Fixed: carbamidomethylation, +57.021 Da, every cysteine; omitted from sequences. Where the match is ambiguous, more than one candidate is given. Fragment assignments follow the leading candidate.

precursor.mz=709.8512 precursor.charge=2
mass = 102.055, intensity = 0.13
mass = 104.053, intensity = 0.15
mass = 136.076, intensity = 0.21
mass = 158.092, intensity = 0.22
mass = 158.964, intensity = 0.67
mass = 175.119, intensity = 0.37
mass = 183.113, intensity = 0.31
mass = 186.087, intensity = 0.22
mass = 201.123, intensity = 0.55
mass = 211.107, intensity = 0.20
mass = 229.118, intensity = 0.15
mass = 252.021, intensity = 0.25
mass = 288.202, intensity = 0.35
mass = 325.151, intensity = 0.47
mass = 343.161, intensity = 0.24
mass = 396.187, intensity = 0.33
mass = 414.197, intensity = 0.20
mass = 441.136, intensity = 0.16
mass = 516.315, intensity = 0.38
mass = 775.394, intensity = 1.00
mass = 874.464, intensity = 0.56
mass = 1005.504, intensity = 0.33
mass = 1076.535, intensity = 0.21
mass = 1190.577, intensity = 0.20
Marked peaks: 175.119 y1 | 288.202 y2 | 516.315 y4 | 775.394 y7 | 874.464 y8 | 1005.504 y9 | 1076.535 y10 | 1190.577 y11 | 229.118 b2 | 343.161 b3 | 414.197 b4 | 158.092 y1-NH3 | 211.107 b2-H2O | 325.151 b3-H2O | 396.187 b4-H2O | 102.055 a1 | 201.123 a2 | 186.087 int. NA | 104.053 imm M
Best match: EVNAMVGSDVELR - firm
Calculated monoisotopic mass: 1417.6871 Da; Mass error: +0.5 ppm; Intensity explained: 80%; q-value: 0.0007

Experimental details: This one is from Rattus norvegicus. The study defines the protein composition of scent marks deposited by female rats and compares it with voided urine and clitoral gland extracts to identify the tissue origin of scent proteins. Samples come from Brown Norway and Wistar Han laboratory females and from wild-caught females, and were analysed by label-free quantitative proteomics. Peptides were produced with trypsin as the protease.